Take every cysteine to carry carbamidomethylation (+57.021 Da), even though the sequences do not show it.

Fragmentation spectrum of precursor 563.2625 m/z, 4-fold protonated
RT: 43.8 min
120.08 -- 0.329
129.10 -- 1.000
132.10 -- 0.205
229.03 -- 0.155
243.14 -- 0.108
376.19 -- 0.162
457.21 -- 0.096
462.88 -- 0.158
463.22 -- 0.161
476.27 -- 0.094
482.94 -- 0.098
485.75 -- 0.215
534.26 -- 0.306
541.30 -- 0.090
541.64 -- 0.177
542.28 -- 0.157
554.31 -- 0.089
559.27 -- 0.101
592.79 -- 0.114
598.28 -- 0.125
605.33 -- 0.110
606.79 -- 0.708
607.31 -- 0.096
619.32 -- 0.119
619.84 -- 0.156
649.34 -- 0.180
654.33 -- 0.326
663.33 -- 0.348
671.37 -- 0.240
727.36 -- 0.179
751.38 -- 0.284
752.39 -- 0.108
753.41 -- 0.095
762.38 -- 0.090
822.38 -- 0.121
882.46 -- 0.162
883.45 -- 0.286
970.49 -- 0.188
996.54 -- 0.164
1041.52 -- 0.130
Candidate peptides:
1) KNKEDQYDHLDAADMTKVE (60%)
2) none of these (40%)
Measured neutral mass: 2249.021 Da
Fragment matches:
mz,ion
476.27,y(4)
607.31,y(5)
462.88,b(11)³⁺
822.38,b(14)²⁺
606.79,y(11)-NH3²⁺
598.28,b(5)-NH3
463.22,b(11)³⁺ iso1

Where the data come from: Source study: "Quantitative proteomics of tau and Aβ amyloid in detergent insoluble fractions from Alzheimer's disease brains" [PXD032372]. Sample from Homo sapiens. Protease used: Lys-N. Precursors were fragmented using HCD; instrument: Orbitrap Eclipse.